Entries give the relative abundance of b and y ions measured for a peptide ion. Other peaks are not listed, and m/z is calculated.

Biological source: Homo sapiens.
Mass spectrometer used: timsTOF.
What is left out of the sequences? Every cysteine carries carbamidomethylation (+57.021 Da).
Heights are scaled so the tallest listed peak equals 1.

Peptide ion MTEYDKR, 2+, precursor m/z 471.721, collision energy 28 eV
303.2139	0.620 (y(2))
362.1380	0.507 (b(3))
418.2408	0.930 (y(3))
581.3042	0.458 (y(4))
710.3468	1.000 (y(5))
811.3945	0.648 (y(6))

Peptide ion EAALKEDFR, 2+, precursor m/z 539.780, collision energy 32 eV
272.1241	0.374 (b(3))
322.1874	0.988 (y(2))
437.2143	0.586 (y(3))
513.3031	0.724 (b(5))
566.2569	0.270 (y(4))
642.3457	0.385 (b(6))
694.3519	1.000 (y(5))
757.3727	0.466 (b(7))
807.4359	0.707 (y(6))
878.4730	0.466 (y(7))
904.4411	0.218 (b(8))
949.5101	0.379 (y(8))

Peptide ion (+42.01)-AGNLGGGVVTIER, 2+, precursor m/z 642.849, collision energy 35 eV
285.1194	0.251 (b(3))
398.2034	0.212 (b(4))
417.2456	0.319 (y(3))
455.2249	0.176 (b(5))
512.2463	0.300 (b(6))
518.2933	0.182 (y(4))
569.2678	0.238 (b(7))
617.3617	0.391 (y(5))
668.3362	0.189 (b(8))
716.4301	0.238 (y(6))
773.4516	0.121 (y(7))
830.4730	0.515 (y(8))
887.4945	1.000 (y(9))
1000.5786	0.234 (y(10))
1114.6215	0.394 (y(11))
1171.6429	0.098 (y(12))

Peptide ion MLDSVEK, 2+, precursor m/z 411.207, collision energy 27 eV
276.1554	0.491 (y(2))
360.1588	0.412 (b(3))
375.2238	0.895 (y(3))
447.1908	0.285 (b(4))
462.2558	0.816 (y(4))
546.2592	0.408 (b(5))
577.2828	1.000 (y(5))
690.3668	0.724 (y(6))

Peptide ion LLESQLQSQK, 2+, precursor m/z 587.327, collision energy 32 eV
362.2034	0.748 (y(3))
490.2620	0.927 (y(4))
571.3086	1.000 (b(5))
603.3461	0.406 (y(5))
731.4046	0.918 (y(6))
818.4366	0.642 (y(7))
947.4792	0.902 (y(8))
1060.5634	0.480 (y(9))

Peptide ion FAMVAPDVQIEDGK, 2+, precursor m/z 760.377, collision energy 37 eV
219.1128	0.377 (b(2))
319.1612	0.299 (y(3))
350.1533	1.000 (b(3))
448.2038	0.262 (y(4))
449.2217	0.180 (b(4))
520.2588	0.255 (b(5))
561.2878	0.320 (y(5))
689.3464	0.112 (y(6))
788.4149	0.224 (y(7))
831.4069	0.129 (b(8))
903.4418	0.377 (y(8))
1000.4946	0.643 (y(9))
1071.5317	0.190 (y(10))
1072.5496	0.163 (b(10))
1170.6001	0.095 (y(11))
1201.5922	0.269 (b(11))
1301.6406	0.248 (y(12))
1373.6406	0.133 (b(13))

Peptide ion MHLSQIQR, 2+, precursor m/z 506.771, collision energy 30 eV
269.1067	0.173 (b(2))
303.1775	0.044 (y(2))
382.1907	0.181 (b(3))
416.2616	0.019 (y(3))
469.2228	0.027 (b(4))
544.3202	0.125 (y(4))
597.2814	0.010 (b(5))
631.3522	0.573 (y(5))
710.3654	0.017 (b(6))
744.4363	1.000 (y(6))
838.4240	0.029 (b(7))
881.4952	0.045 (y(7))

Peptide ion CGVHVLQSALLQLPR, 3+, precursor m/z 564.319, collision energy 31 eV
333.6732	0.283 (b(6)^2)
385.2558	0.411 (y(3))
397.7025	1.000 (b(7)^2)
441.2185	0.354 (b(8)^2)
454.1867	0.087 (b(4))
476.7371	0.218 (b(9)^2)
513.3087	0.760 (y(9)^2)
513.3143	0.406 (y(4))
553.2551	0.177 (b(5))
626.3984	0.458 (y(5))
666.3392	0.169 (b(6))
739.4825	0.477 (y(6))
794.3978	0.196 (b(7))
810.5196	0.074 (y(7))
881.4298	0.153 (b(8))
897.5516	0.136 (y(8))
952.4669	0.071 (b(9))
1025.6102	0.084 (y(9))
1065.5510	0.144 (b(10))
1306.6936	0.256 (b(12))

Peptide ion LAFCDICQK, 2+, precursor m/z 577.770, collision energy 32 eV
275.1714	0.406 (y(2))
332.1969	0.286 (b(3))
435.2020	0.391 (y(3))
492.2275	0.575 (b(4))
548.2861	0.635 (y(4))
607.2545	0.139 (b(5))
663.3130	1.000 (y(5))
720.3385	0.256 (b(6))
823.3437	0.545 (y(6))
970.4121	0.568 (y(7))
1041.4492	0.320 (y(8))

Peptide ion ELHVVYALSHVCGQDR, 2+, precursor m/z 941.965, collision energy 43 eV
380.1928	0.956 (b(3))
475.2260	0.767 (y(4))
479.2613	0.700 (b(4))
578.3297	0.855 (b(5))
734.3250	0.755 (y(6))
741.3930	0.745 (b(6))
812.4301	0.411 (b(7))
871.3839	0.367 (y(7))
958.4160	1.000 (y(8))
1012.5462	0.300 (b(9))
1071.5000	0.422 (y(9))
1142.5371	0.855 (y(10))
1404.6688	0.322 (y(12))
1503.7373	0.622 (y(13))

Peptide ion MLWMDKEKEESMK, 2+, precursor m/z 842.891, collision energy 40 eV
245.1318	0.374 (b(2))
365.1853	1.000 (y(3))
431.2112	0.569 (b(3))
494.2279	0.379 (y(4))
562.2516	0.506 (b(4))
623.2705	0.310 (y(5))
677.2786	0.333 (b(5))
805.3735	0.626 (b(6))
880.4081	0.155 (y(7))
934.4161	0.483 (b(7))
1008.5031	0.167 (y(8))
1062.5111	0.218 (b(8))
1123.5299	0.414 (y(9))
1191.5537	0.305 (b(9))
1254.5704	0.253 (y(10))
1440.6498	0.253 (y(11))
1538.6688	0.241 (b(12))